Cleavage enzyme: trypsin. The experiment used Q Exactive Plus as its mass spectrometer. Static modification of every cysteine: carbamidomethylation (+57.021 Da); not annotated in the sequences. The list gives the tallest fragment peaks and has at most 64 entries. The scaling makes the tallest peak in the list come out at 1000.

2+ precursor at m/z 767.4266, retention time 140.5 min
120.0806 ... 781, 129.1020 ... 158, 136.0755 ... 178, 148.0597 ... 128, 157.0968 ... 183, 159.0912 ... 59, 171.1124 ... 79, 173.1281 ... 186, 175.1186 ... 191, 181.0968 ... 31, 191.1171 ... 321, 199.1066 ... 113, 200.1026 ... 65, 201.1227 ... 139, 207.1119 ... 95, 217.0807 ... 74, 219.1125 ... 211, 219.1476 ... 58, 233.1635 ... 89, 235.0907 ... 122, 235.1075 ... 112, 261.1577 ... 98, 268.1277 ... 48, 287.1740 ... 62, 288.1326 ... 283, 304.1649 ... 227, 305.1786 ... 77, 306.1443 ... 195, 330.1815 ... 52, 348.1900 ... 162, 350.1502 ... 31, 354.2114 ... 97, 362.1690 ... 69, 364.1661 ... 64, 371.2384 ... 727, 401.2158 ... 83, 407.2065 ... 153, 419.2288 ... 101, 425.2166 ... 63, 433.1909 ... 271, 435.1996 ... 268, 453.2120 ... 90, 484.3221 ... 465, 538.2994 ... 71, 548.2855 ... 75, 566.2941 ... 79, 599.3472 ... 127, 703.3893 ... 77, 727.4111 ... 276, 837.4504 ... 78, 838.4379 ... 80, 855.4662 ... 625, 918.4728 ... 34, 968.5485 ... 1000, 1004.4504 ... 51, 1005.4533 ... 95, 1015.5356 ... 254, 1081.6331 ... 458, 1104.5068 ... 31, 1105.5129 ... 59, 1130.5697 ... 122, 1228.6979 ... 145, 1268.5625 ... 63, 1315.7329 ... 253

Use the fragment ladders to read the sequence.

Since the precursor at m/z 767.4266 has charge 2+, its neutral mass is 1532.839 Da.

y ladder as read from the C-terminus, with water plus a proton (19.018) as the base:
y1 175.1186: +156.1008 = R
y3 371.2384: +196.1198 = tentatively P + V, order unknown
y4 484.3221: +113.0837 = L/I
y5 599.3472: +115.0251 = D
y6 727.4111: +128.0639 = Q
y7 855.4662: +128.0551 = Q
y8 968.5485: +113.0823 = L/I
y9 1081.6331: +113.0846 = L/I
y10 1228.6979: +147.0648 = F
y11 1315.7329: +87.0350 = S
Subtracting the last y ion from MH+: 218.11 = tentatively A + F, order unknown

b ions: N-terminus first, starting mass one proton (1.007):
b2 219.1125: +218.1052 = tentatively A + F, order unknown
b3 306.1443: +87.0318 = S
b4 453.2120: +147.0677 = F
b5 566.2941: +113.0821 = L/I

Together the steps give [218.1052]SFLLQQDL[196.1198]R, with each open stretch written as its mass. Leu and Ile weigh the same, so both are written L.

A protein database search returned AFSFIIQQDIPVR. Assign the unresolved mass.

Gap 218.1052 -> AF (218.106)
Gap 196.1198 -> PV (196.121)
Whole peptide: calculated 1532.835 Da, measured 1532.839.

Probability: 99%
Assignments: 968.5485 is y8, 120.0806 is immonium F, 371.2384 is y3, 855.4662 is y7, 484.3221 is y4, 1081.6331 is y9, 191.1171 is a2, 288.1326 is b3-H2O, 727.4111 is y6, 435.1996 is b4-H2O, 1315.7329 is y11, 219.1125 is b2, 306.1443 is b3, 175.1186 is y1, 348.1900 is int. SFI, 1228.6979 is y10, 599.3472 is y5, 235.1075 is int. FS, 419.2288 is y7-H2O^2, 261.1577 is int. FI, 354.2114 is y3-NH3, 207.1119 is int. FS-CO, 453.2120 is b4, 233.1635 is int. FI-CO, 838.4379 is y7-NH3, 566.2941 is b5, 837.4504 is y7-H2O, 548.2855 is b5-H2O, 538.2994 is a5, 425.2166 is a4, 330.1815 is int. SFI-H2O, 918.4728 is b8-NH3